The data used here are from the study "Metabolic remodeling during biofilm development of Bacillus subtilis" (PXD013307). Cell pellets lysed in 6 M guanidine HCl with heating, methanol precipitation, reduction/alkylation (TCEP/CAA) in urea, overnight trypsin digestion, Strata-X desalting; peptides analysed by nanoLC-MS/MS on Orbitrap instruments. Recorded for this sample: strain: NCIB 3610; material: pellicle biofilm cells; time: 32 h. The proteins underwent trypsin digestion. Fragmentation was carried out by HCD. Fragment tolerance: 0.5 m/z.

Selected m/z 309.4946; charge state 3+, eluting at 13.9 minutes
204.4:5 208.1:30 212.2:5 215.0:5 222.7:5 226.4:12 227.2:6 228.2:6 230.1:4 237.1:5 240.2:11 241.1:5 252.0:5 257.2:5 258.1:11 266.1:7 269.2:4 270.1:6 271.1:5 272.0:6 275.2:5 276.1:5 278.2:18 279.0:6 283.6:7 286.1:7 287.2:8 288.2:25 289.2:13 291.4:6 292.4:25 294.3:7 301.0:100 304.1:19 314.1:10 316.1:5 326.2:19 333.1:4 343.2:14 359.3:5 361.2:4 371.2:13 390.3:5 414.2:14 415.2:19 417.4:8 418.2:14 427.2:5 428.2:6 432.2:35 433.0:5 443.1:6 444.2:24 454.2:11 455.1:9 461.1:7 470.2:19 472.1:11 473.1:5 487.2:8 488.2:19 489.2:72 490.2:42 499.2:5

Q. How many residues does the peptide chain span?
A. Residues: 8.

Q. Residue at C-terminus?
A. K, lysine.

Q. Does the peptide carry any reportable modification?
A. No.

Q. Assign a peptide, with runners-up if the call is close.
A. ANDHQITK (prob. 95%)

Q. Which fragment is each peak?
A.
361.2 → y3
489.2 → y4
371.2 → y6(2+)
301.0 → b3

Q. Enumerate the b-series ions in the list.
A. b3.